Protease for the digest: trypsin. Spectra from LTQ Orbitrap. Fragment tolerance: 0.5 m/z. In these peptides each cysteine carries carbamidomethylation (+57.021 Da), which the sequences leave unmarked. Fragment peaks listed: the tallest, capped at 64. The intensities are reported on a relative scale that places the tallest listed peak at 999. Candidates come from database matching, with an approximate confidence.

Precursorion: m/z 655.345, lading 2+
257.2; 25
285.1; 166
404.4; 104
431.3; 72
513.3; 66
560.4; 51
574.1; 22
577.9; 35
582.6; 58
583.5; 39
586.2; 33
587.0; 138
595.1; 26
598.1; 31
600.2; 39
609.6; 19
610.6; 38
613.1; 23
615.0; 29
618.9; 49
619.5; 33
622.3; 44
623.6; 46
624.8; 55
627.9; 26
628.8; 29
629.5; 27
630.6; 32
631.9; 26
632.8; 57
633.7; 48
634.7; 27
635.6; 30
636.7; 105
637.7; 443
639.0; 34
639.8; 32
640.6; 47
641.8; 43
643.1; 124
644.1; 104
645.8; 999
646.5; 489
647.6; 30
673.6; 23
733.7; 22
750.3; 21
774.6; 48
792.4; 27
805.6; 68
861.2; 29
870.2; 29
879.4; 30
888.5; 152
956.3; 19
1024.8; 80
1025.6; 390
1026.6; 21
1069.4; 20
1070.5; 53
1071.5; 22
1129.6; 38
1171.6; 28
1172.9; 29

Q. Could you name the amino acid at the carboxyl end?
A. Arginine, i.e. R.

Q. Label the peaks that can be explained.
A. 646.5 = p-H2O++, 1025.6 = y_8+, 285.1 = b_2+, 888.5 = y_7+, 587.0 = y_9++, 404.4 = b_3-H2O+, 431.3 = y_3+, 513.3 = y_8++, 560.4 = y_4+, 774.6 = y_6+, 1129.6 = b_9+, 879.4 = b_7+, 257.2 = a_2+, 1026.6 = y_8+ isotope, 750.3 = b_6+

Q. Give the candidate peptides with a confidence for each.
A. HFHNTLEHLR[Label:13C(6)]
Confidence: 99%

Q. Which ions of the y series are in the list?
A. y3, y4, y6, y7, y8 and y9.

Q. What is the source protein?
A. Vacuolar protein sorting-associated protein 35 (Vps35, Q9EQH3), residues 769 to 778.

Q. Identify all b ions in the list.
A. b2, b6, b7 and b9.

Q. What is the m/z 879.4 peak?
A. That's b_7+ at m/z 879.4, in other words the first 7 residues (HFHNTLE), charge 1+.